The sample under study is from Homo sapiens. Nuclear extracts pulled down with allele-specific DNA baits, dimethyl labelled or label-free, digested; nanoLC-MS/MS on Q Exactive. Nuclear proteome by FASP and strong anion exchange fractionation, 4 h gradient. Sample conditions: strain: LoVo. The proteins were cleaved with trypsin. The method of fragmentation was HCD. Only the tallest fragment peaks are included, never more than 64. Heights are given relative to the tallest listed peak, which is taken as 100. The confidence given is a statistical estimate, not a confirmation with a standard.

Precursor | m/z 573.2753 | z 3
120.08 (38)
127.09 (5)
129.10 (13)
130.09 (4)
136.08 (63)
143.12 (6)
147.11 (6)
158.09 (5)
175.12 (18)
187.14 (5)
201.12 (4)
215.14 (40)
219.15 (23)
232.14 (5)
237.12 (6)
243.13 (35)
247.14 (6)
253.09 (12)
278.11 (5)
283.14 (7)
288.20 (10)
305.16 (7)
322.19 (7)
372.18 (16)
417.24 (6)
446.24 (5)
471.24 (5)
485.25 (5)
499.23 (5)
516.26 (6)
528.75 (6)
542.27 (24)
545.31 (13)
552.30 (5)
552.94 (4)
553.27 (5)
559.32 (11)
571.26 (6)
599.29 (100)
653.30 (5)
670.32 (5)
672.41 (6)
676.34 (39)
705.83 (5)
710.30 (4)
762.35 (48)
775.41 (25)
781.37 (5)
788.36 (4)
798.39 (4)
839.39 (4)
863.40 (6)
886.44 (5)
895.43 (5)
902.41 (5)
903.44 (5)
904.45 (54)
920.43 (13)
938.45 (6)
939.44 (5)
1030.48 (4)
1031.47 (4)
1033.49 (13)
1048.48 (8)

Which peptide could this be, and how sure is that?
(+43.01)-VFDHKQGTYGGYFR
Match probability: 99%

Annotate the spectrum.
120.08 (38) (F immonium)
127.09 (5) (?)
129.10 (13) (?)
130.09 (4) (?)
136.08 (63) (Y immonium)
143.12 (6) (?)
147.11 (6) (?)
158.09 (5) (y1-NH3)
175.12 (18) (y1)
187.14 (5) (?)
201.12 (4) (?)
215.14 (40) (?)
219.15 (23) (?)
232.14 (5) (?)
237.12 (6) (?)
243.13 (35) (?)
247.14 (6) (?)
253.09 (12) (internal-DH)
278.11 (5) (internal-YGG)
283.14 (7) (?)
288.20 (10) (?)
305.16 (7) (y2-NH3)
322.19 (7) (y2)
372.18 (16) (?)
417.24 (6) (?)
446.24 (5) (?)
471.24 (5) (?)
485.25 (5) (y3)
499.23 (5) (?)
516.26 (6) (?)
528.75 (6) (?)
542.27 (24) (y4)
545.31 (13) (?)
552.30 (5) (?)
552.94 (4) (?)
553.27 (5) (?)
559.32 (11) (?)
571.26 (6) (?)
599.29 (100) (y5)
653.30 (5) (b5-NH3)
670.32 (5) (b5)
672.41 (6) (?)
676.34 (39) (?)
705.83 (5) (y12-H2O++)
710.30 (4) (?)
762.35 (48) (y6)
775.41 (25) (?)
781.37 (5) (b6-NH3)
788.36 (4) (y13++)
798.39 (4) (b6)
839.39 (4) (?)
863.40 (6) (y7)
886.44 (5) (?)
895.43 (5) (?)
902.41 (5) (y8-H2O)
903.44 (5) (?)
904.45 (54) (?)
920.43 (13) (y8)
938.45 (6) (b8-H2O)
939.44 (5) (b8-NH3)
1030.48 (4) (y9-H2O)
1031.47 (4) (y9-H2O iso1)
1033.49 (13) (?)
1048.48 (8) (y9)

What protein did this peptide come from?
Eukaryotic translation initiation factor 3 subunit C-like protein (EIF3CL, B5ME19), residues 874 to 887; the same sequence is also encoded elsewhere (other genes: 1).

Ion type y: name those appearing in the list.
y1, y2, y3, y4, y5, y6, y7, y8, y9 and y13.